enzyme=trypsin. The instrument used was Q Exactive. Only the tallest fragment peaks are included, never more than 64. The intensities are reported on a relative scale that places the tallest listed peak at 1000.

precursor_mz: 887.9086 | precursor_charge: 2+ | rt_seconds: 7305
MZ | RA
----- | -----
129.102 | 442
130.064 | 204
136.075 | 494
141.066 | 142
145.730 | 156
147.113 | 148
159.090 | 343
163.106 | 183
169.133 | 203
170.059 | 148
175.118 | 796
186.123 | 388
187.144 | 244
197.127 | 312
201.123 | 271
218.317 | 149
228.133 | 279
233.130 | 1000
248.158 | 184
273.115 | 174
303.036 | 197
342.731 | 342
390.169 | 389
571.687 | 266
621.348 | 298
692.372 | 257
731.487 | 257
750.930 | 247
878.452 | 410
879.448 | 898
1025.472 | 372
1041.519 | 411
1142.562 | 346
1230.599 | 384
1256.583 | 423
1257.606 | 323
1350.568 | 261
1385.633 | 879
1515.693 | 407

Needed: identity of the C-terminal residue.
Arginine (R)

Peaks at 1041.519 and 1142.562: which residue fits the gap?
Here the gap is 101.043, a match for threonine (T) with its residue mass of 101.048.

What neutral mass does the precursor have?
It comes to 1773.803 Da, via (m/z − 1.00728) × 2.

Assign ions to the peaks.
Imm-Y at 136.075 | Imm-W at 159.090 | y1 at 175.118 | b2-CH4SO at 197.127 | a2 at 233.130 | y2-NH3 at 273.115 | b3 at 390.169 | y6 at 692.372 | y7 at 878.452 | y8 at 1041.519 | y9 at 1142.562 | y11 at 1385.633

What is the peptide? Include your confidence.
M[Oxidation]LEENTYWAFALDR
Estimated probability: 0.99
Not ruled out: n/a

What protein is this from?
Failed axon connections homolog (MEDL_21447, A0A8S3RQK6), residues 136 to 149.

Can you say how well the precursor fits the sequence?
Theoretical m/z = 887.9089, thus error = -0.3 ppm.

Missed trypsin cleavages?
Missed cleavages: none.